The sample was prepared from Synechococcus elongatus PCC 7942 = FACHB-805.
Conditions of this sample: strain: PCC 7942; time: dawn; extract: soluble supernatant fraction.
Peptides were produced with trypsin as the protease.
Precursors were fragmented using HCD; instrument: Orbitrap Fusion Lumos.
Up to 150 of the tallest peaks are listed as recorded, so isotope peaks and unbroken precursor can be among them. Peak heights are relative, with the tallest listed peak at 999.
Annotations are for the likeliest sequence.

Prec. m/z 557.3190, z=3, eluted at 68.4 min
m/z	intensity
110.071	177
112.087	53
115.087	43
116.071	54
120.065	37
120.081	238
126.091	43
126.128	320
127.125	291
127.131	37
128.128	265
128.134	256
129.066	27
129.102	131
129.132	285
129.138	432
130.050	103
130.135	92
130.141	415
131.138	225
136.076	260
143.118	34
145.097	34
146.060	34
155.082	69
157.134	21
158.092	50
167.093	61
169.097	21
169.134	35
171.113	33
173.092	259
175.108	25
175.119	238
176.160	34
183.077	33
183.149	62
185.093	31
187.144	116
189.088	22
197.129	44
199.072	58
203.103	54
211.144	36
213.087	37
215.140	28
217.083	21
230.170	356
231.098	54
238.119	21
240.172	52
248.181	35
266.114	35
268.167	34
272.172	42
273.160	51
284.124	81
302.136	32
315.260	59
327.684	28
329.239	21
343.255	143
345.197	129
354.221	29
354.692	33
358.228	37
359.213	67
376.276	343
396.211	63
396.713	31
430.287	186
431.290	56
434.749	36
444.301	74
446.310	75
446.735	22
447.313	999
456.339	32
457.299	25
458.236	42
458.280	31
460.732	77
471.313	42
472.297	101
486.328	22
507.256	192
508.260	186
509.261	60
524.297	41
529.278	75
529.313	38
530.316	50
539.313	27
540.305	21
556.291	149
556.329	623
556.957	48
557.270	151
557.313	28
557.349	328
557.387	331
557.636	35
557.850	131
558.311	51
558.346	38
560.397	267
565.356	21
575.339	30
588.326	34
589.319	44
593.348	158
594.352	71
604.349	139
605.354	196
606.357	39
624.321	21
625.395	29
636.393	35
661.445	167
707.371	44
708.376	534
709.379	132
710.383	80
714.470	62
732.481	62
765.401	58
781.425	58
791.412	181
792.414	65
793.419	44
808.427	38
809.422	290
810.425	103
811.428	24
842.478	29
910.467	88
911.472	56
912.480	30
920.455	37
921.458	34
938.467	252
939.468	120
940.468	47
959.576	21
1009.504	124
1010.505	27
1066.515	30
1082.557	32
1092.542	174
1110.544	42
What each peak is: 376.28: y1 +K[+229.1629] | 447.31: y2 +A | 560.40: y3 +I | 661.45: y4 +T | 732.48: y5 +A | 343.26: b1 +[+229.1629]-L | 430.29: b2 +S | 593.35: b3 +Y | 708.38: b4 +D | 809.42: b5 +T | 938.47: b6 +E | 1009.50: b7 +A | 1110.54: b8 +T | 714.47: y5-H2O | 358.23: y5-NH3++ | 575.34: b3-H2O | 791.41: b5-H2O | 920.46: b6-H2O | 1092.54: b8-H2O | 315.26: a1 | 565.36: a3 | 781.43: a5 | 910.47: a6 | 1082.56: a8 | 557.31: prec+++ | 145.10: internal AT-CO | 155.08: internal AT-H2O | 173.09: internal AT | 187.14: internal TI-CO | 189.09: internal DT-CO | 197.13: internal TI-H2O | 199.07: internal DT-H2O | 203.10: internal TE-CO | 213.09: internal TE-H2O | 215.14: internal TI | 217.08: internal DT | 231.10: internal TE | 284.12: internal TEA-H2O | 302.14: internal TEA | 136.08: imm(Y) | 230.17: intact tag | 126.13: reporter | 127.13: reporter | 127.13: reporter | 128.13: reporter | 128.13: reporter | 129.13: reporter | 129.14: reporter | 130.14: reporter | 130.14: reporter | 131.14: reporter | 431.29: b2 M+1 | 594.35: b3 M+1 | 709.38: b4 M+1 | 710.38: b4 M+2 | 792.41: b5-H2O M+1 | 793.42: b5-H2O M+2 | 810.43: b5 M+1 | 811.43: b5 M+2 | 911.47: a6 M+1 | 912.48: a6 M+2 | 921.46: b6-H2O M+1 | 939.47: b6 M+1 | 940.47: b6 M+2 | 1010.51: b7 M+1
Potential peptides:
1) [+229.1629]-LSYDTEATIAK[+229.1629] - 99%
Elemental formula: C69[13C]8H126N14[15N]2O24
Theoretical neutral mass: 1668.9340 Da
Matched intensity: 60%
Bonds covered: 10 of 10
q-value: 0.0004
Precursor neutral mass: 1668.935 Da